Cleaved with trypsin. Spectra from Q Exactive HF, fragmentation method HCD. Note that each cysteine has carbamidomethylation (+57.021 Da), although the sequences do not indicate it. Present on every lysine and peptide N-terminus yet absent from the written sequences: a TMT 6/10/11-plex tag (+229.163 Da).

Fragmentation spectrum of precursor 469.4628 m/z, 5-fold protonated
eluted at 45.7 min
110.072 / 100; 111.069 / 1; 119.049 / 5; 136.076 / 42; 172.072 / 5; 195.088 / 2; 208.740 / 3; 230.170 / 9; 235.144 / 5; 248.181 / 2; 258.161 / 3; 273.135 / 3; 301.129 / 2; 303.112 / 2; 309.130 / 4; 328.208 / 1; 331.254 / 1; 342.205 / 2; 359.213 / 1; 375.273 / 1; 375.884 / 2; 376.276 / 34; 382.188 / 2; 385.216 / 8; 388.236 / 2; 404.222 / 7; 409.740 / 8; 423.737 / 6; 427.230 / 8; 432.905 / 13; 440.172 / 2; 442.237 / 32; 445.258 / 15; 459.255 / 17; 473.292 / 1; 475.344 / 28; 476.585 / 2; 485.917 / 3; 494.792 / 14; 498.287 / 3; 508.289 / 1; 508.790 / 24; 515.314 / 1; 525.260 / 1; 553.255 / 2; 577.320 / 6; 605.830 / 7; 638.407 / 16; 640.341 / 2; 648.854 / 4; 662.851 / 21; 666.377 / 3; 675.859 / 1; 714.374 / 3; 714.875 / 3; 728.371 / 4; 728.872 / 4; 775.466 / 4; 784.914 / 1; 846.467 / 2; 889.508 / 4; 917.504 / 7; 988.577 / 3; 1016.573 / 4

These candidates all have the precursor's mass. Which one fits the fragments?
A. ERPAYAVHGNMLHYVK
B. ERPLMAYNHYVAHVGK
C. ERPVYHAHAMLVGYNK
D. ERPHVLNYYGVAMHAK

Candidate A: ERPAYAVHGNMLHYVK. Matched b and y ion counts: 24 for A, 4 for B, 4 for C and 4 for D.

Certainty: 99%
Labelled peaks:
ion	m/z
imm(H)	110.072
imm(Y)	136.076
y1	376.276
b10+++	442.237
y2	475.344
b7++	508.790
b10++	662.851
b6++	459.255
y3	638.407
whole tag	230.170
b8+++	385.216
b9+++	404.222
b9++	605.830
b6	917.504
b5++	423.737
b8++	577.320
internal GN	172.072
b11++ isotope	728.872
y4	775.466
b11++	728.371
b7	1016.573
internal HGN	309.130
a6	889.508
a7	988.577
b2-NH3	498.287
b4-NH3	666.377
internal HY-CO	273.135
b2++	258.161
b11+++	485.917
internal HG	195.088
internal GNM	303.112
internal HY	301.129
y4++	388.236
b5	846.467
b4++	342.205
internal MLH	382.188
internal HGNM	440.172
b2	515.314
b1	359.213
b12++	784.914